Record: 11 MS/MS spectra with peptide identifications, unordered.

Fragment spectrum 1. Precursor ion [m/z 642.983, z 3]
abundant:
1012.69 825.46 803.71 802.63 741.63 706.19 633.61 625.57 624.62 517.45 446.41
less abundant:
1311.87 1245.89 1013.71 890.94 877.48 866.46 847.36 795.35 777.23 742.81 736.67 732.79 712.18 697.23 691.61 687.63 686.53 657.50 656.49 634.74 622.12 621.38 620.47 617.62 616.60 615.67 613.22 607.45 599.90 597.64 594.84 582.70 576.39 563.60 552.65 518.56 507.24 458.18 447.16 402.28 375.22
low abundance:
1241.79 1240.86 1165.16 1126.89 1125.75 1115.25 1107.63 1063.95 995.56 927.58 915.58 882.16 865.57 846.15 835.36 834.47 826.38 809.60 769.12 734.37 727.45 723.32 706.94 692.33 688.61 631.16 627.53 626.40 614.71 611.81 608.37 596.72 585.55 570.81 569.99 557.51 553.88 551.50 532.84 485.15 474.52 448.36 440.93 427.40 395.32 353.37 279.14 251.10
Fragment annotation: 279.14: b2, 446.41: y4, 517.45: y5, 518.56: y5 isotope, 563.60: b9++, 596.72: y11++, 607.45: b5, 608.37: b5 isotope, 616.60: y6, 656.49: b11++, 687.63: y7, 688.61: y7 isotope, 697.23: b12-H2O++, 706.19: b12++, 741.63: b13++, 777.23: b14++, 802.63: y8, 834.47: b15++, 865.57: b7, 882.16: b16-H2O++, 915.58: y9, 995.56: b8-NH3, 1012.69: b8, 1013.71: b8 isotope, 1107.63: b9-H2O, 1125.75: b9, 1240.86: b10, 1241.79: b10 isotope, 1311.87: b11
Proposed sequence: DYLNTEEFIDAVAADLK - firm, 99%
Share of listed intensity explained: 41%

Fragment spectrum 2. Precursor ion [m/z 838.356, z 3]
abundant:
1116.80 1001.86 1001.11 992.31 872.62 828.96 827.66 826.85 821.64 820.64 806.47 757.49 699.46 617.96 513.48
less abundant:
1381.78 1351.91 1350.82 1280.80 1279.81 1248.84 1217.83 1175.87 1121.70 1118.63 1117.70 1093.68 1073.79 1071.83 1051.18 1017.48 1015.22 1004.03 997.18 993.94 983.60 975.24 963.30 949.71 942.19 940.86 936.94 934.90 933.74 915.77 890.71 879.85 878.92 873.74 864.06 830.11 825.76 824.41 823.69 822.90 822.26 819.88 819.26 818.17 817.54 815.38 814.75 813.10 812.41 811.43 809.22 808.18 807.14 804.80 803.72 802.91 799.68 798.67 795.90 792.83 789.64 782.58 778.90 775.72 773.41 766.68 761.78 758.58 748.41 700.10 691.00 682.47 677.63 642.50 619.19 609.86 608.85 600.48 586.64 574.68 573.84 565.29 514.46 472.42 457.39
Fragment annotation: 513.48: y5, 617.96: b10++, 642.50: y6, 699.46: b11++, 757.49: y7, 758.58: y7 isotope, 804.80: y14++, 872.62: y8, 873.74: y8 isotope, 983.60: y9-H2O, 1001.11: b16++, 1116.80: y10, 1117.70: y10 isotope, 1121.70: b19++, 1279.81: y11, 1280.80: y11 isotope, 1350.82: y12, 1351.91: y12 isotope
Proposed sequence: QQHQQQQQEAYDEDDEPSGPR - firm, 99%
Share of listed intensity explained: 25% | Source protein: DnaJ-like protein (SELMODRAFT_118063, D8SIS2) | Protein positions: 393-413 | Taxon: Selaginella moellendorffii

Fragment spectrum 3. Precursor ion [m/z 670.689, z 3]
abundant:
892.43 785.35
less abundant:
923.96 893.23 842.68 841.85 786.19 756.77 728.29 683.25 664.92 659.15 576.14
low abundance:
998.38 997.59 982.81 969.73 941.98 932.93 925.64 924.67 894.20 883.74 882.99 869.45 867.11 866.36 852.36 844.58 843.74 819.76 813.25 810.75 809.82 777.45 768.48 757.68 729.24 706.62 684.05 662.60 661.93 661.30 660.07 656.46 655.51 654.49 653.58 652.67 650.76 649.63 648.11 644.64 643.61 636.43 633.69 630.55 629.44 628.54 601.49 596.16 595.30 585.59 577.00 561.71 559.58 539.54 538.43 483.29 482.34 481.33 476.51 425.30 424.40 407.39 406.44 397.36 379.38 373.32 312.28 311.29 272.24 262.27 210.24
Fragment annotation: 312.28: b3-NH3, 425.30: b4-NH3, 482.34: b5-NH3, 483.29: b5-NH3 isotope, 538.43: y4, 539.54: y4 isotope, 576.14: y9++, 595.30: y15+++, 629.44: b6-NH3, 630.55: b6-NH3 isotope, 633.69: y10++, 653.58: y5, 654.49: y5 isotope, 664.92: prec-H2O+++, 683.25: y11++, 728.29: b13-H2O++, 756.77: y12++, 785.35: y13++, 841.85: y14++, 892.43: y15++, 924.67: y7, 925.64: y7 isotope
Proposed sequence: QVTLGFVDLLRDDYIDK - firm, 99%
Share of listed intensity explained: 59%

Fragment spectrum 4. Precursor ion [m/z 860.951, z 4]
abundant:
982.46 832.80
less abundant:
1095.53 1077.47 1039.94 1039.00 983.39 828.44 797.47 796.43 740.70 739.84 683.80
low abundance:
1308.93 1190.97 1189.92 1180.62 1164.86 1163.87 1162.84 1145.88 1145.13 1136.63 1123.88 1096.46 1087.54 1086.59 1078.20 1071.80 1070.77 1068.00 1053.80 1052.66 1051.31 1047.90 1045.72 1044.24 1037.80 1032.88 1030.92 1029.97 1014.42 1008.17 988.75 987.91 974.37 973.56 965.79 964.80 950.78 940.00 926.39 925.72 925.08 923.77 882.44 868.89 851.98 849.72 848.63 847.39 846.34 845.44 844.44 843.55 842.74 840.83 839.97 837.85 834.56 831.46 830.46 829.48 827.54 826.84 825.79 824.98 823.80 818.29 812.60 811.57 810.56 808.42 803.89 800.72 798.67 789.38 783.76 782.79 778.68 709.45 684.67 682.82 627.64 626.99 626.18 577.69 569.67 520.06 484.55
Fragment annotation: 577.69: b12++, 683.80: b14++, 709.45: y7, 739.84: b15++, 796.43: y8, 868.89: y17++, 925.08: y18++, 982.46: y19++, 1039.00: y20++, 1095.53: y21++
Proposed sequence: DPPGVHGVHDAAVLLNLGDSITTDHISPAGSIHK - good, 90%
Share of listed intensity explained: 26%

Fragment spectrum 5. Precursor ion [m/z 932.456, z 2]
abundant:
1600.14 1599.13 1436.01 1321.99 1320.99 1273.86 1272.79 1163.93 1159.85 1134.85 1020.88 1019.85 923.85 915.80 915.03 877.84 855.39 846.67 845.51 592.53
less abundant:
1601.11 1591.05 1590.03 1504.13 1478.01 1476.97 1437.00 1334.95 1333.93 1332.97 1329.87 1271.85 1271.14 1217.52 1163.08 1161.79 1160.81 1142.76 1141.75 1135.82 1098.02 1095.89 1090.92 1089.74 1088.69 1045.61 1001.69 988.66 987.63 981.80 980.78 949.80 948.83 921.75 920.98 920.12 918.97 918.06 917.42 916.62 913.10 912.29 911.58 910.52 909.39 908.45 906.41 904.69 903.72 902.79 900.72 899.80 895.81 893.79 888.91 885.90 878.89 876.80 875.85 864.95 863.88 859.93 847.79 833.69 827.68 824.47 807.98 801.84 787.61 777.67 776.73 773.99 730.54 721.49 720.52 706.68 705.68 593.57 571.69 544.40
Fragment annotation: 544.40: b4, 592.53: y5, 593.57: y5 isotope, 705.68: y6, 706.68: y6 isotope, 730.54: b5, 776.73: y7, 777.67: y7 isotope, 827.68: b6-H2O, 845.51: b6, 846.67: b6 isotope, 877.84: y8, 878.89: y8 isotope, 923.85: prec-H2O++, 948.83: y9, 949.80: y9 isotope, 987.63: b8, 988.66: b8 isotope, 1019.85: y10, 1020.88: y10 isotope, 1088.69: b9, 1134.85: y11, 1135.82: y11 isotope, 1141.75: b10-H2O, 1142.76: b10-NH3, 1159.85: b10, 1160.81: b10 isotope, 1272.79: b11, 1273.86: b11 isotope, 1320.99: y12, 1321.99: y12 isotope, 1329.87: b12, 1436.01: y13, 1437.00: y13 isotope, 1476.97: b13, 1478.01: b13 isotope, 1590.03: b14, 1599.13: y14, 1600.14: y14 isotope
Proposed sequence: HQYDWDAATAIGFLQK - firm, 99%
Share of listed intensity explained: 52%

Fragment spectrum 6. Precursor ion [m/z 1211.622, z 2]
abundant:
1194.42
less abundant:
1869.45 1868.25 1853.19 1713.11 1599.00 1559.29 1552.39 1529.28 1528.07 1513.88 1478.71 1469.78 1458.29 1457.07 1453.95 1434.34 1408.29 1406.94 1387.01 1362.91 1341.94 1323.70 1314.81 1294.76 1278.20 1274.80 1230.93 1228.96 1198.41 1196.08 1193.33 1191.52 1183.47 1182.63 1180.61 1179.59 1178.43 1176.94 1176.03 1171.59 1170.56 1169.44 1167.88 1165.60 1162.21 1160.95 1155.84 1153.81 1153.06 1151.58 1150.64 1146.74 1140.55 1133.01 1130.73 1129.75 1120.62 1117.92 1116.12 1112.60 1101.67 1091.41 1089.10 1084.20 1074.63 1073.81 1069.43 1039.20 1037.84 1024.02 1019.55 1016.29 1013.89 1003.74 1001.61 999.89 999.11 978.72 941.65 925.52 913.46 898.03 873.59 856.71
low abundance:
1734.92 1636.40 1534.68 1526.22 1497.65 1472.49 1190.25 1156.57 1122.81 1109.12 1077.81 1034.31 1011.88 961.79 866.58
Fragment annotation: 925.52: y7, 1112.60: y9-NH3, 1129.75: y9, 1130.73: y9 isotope, 1228.96: y10, 1341.94: y11, 1457.07: y12, 1528.07: y13, 1599.00: y14, 1868.25: y17
Proposed sequence: AELLQGVLAADLVGFHTYDYAR - firm, 99%
Share of listed intensity explained: 13% | Source protein: alpha,alpha-trehalose-phosphate synthase (UDP-forming) (TPS2, D8T2E5) | Protein positions: 305-326 | Taxon: Selaginella moellendorffii

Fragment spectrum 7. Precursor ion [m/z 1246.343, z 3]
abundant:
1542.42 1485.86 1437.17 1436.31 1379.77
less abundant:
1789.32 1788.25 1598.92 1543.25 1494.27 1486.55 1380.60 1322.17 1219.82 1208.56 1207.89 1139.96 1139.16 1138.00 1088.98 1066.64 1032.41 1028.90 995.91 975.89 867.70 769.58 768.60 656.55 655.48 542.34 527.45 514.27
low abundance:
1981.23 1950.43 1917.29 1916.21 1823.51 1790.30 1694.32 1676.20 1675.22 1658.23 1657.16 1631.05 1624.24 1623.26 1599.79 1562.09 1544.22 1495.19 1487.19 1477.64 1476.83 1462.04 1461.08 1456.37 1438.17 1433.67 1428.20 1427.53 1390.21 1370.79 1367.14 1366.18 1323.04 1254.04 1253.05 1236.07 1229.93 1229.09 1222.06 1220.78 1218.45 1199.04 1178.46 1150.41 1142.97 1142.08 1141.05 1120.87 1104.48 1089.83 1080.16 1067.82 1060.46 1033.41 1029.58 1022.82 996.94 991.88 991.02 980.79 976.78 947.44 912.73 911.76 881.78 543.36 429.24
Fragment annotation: 429.24: b4, 514.27: a5, 527.45: y5, 542.34: b5, 543.36: b5 isotope, 655.48: y6 or b6, 768.60: y7 or b7, 867.70: b8, 881.78: y8, 911.76: y19++, 947.44: y20++, 975.89: y21++, 980.79: b9, 995.91: y9, 996.94: y9 isotope, 1032.41: y22++, 1066.64: y10, 1067.82: y10 isotope, 1088.98: y23++, 1120.87: y11-NH3, 1138.00: y11, 1207.89: y25++, 1253.05: y12, 1254.04: y12 isotope, 1322.17: y27++, 1494.27: y15, 1495.19: y15 isotope, 1562.09: b14, 1623.26: y16, 1624.24: y16 isotope, 1788.25: b16, 1789.32: b16 isotope, 1916.21: b18, 1917.29: b18 isotope
Proposed sequence: (pyro)-QSDDIILVIDEVHTLIGAGAAEGAIDAANILKPALAR - firm, 99%
Share of listed intensity explained: 32%

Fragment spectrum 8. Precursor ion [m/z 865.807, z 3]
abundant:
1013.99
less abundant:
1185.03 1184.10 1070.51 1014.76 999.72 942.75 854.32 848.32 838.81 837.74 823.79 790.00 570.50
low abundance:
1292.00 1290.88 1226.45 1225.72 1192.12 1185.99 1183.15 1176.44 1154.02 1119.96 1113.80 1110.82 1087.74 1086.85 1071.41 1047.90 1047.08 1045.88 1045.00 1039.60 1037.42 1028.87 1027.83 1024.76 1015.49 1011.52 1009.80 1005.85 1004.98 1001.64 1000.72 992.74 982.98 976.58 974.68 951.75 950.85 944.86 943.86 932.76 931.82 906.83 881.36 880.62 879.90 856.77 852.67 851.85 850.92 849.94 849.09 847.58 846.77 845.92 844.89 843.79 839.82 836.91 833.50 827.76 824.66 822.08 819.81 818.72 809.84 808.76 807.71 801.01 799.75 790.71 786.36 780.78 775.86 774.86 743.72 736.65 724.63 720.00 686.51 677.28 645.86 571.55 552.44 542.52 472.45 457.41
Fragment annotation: 457.41: b4, 570.50: b5, 571.55: b5 isotope, 724.63: b7, 823.79: y15++, 837.74: b8, 932.76: b9-H2O, 942.75: y8, 943.86: y8 isotope, 950.85: b9, 951.75: b9 isotope, 999.72: y9, 1000.72: y9 isotope, 1004.98: y19-H2O++, 1013.99: y19++, 1070.51: y20++, 1086.85: y10, 1087.74: y10 isotope, 1290.88: y12, 1292.00: y12 isotope
Proposed sequence: LTELLPGIINQLGFSGPDNLENLK - good, 90%
Share of listed intensity explained: 40% | Source protein: Nascent polypeptide-associated complex subunit beta (SELMODRAFT_271374, D8S7L5) | Protein positions: 93-116 | Taxon: Selaginella moellendorffii

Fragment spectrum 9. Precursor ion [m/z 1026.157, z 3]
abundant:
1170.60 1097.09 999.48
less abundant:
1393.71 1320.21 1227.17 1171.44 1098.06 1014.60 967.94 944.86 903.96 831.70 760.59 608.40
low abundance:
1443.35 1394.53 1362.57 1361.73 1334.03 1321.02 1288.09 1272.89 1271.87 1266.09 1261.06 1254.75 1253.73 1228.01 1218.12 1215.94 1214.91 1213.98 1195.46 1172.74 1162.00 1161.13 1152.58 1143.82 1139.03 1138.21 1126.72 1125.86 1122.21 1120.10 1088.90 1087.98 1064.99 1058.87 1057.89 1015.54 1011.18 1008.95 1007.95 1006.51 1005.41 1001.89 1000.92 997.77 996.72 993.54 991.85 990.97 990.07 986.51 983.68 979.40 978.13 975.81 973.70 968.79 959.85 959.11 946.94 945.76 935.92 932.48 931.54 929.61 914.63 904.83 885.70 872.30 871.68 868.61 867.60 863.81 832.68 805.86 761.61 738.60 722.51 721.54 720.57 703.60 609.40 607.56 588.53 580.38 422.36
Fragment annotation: 588.53: y4, 608.40: b4-NH3, 609.40: b4-NH3 isotope, 703.60: y5, 721.54: b5-NH3, 722.51: b5-NH3 isotope, 738.60: b5, 760.59: y6, 761.61: y6 isotope, 831.70: y7, 832.68: y7 isotope, 885.70: b6, 903.96: y15++, 944.86: y8, 945.76: y8 isotope, 967.94: y16++, 1014.60: b7, 1015.54: b7 isotope, 1057.89: y9, 1058.87: y9 isotope, 1087.98: y18-H2O++, 1143.82: b8, 1271.87: b9, 1272.89: b9 isotope, 1334.03: y11
Proposed sequence: QYM(ox)WLFEEQPVM(ox)EYLILAGDHLYR - firm, 99%
Share of listed intensity explained: 25% | Source protein: Glucose-1-phosphate adenylyltransferase (SELMODRAFT_115472, D8SER8) | Protein positions: 134-157 | Taxon: Selaginella moellendorffii

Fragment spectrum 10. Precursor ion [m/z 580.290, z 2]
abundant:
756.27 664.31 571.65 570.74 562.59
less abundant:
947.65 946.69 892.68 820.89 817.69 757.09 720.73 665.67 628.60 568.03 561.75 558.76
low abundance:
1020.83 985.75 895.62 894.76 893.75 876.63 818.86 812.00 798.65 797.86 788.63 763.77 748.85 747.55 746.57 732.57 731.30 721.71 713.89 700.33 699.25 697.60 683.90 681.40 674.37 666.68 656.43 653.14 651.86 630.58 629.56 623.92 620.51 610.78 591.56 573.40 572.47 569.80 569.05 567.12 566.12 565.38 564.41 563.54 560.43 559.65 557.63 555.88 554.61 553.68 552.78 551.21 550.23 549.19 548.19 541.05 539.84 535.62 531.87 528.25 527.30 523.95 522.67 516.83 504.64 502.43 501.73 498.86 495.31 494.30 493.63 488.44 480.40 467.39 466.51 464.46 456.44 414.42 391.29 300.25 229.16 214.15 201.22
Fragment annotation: 391.29: y3, 414.42: b4, 571.65: prec-H2O++, 656.43: b6, 746.57: y6, 817.69: y7, 818.86: y7 isotope, 946.69: y8, 947.65: y8 isotope, 985.75: b9
Proposed sequence: NVEANQLESR - good, 90%
Share of listed intensity explained: 18%

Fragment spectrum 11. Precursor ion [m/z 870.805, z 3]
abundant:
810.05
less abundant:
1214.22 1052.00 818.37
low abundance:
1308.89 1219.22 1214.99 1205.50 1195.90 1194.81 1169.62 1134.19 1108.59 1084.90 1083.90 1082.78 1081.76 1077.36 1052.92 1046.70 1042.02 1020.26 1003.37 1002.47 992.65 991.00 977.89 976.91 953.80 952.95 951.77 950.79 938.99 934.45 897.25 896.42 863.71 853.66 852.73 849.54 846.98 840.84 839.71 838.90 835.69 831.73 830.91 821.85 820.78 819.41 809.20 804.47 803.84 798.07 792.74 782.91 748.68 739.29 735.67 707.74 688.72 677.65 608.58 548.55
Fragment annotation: 818.37: y16++, 820.78: b8, 821.85: b8 isotope, 863.71: y8, 896.42: y17++, 950.79: y9, 951.77: y9 isotope, 952.95: y18++, 976.91: b9, 977.89: b9 isotope, 1002.47: y19++, 1052.00: y20++
Proposed sequence: AIPNLVVLRPADGNETSGAYQVAVR - good, 90%
Share of listed intensity explained: 26% | Source protein: transketolase (SELMODRAFT_268939, D8SNX4) | Protein positions: 475-499 | Taxon: Selaginella moellendorffii

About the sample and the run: The sample is from Selaginella moellendorffii. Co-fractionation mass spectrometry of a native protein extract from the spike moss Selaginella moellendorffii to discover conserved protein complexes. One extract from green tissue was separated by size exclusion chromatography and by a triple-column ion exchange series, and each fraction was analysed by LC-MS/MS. Cleaved with trypsin. The instrument used was Orbitrap Fusion Lumos. Expect fragment mass errors of up to 0.5 m/z.